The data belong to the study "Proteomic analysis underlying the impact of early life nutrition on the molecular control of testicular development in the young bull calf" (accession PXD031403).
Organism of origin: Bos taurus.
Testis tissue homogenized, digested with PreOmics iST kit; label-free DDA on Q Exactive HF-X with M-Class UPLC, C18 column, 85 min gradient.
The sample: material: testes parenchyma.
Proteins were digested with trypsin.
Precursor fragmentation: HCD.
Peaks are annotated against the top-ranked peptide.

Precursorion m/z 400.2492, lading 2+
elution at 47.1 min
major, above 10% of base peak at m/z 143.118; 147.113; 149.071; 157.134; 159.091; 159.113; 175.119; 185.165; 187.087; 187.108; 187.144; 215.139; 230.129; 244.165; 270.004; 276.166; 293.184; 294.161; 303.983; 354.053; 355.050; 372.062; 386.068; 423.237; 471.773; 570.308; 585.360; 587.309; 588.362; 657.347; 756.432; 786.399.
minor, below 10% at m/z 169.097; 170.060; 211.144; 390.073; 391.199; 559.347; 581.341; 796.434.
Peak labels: y1 +K 147.113, y5 585.360, y5++ 293.184, b2 +LT 215.139, a2 187.144
Best candidate: LTPLLDK, leaning, 80%
Neutral mass: 798.484 Da